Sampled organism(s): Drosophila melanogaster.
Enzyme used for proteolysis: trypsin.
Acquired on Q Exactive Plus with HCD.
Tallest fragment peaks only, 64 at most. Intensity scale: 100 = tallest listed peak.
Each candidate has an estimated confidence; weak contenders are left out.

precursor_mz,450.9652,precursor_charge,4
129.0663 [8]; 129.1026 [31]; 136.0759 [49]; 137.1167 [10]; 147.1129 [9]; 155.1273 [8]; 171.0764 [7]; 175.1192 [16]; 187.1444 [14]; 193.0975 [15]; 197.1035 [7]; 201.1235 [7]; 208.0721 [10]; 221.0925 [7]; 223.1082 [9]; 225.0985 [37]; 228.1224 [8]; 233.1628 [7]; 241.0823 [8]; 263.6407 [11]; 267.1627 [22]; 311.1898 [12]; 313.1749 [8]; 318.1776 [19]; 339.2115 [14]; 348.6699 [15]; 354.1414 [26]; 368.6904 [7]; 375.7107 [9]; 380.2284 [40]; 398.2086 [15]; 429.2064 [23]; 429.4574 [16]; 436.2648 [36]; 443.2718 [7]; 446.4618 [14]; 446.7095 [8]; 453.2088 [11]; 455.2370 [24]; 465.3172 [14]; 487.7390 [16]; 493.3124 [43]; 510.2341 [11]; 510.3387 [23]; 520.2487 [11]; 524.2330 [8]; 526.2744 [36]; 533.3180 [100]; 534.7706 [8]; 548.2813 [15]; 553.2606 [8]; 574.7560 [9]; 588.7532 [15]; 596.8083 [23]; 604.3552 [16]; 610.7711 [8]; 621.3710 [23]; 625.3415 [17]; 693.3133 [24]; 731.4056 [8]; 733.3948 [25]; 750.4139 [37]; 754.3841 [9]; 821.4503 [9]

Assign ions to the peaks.
147.1129 [y1], 318.1776 [y3], 455.2370 [y4], 228.1224 [y4^2], 526.2744 [y5], 263.6407 [y5^2], 625.3415 [y6], 313.1749 [y6^2], 754.3841 [y7], 487.7390 [y9^2], 553.2606 [y10^2], 610.7711 [y11^2], 429.2064 [y15^4], 225.0985 [b2], 354.1414 [b3], 453.2088 [b4], 348.6699 [b6^2], 524.2330 [b9^2], 588.7532 [b10^2], 129.1026 [y1-H2O], 368.6904 [y7-H2O^2], 197.1035 [a2], 446.4618 [parent-H2O^4], 446.7095 [parent-NH3^4], 136.0759 [imm(Y)], 429.4574 [y15^4 13C]

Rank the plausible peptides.
SHEVKDMGYEVAHNGK
Estimated confidence: firm
Runners-up: nothing close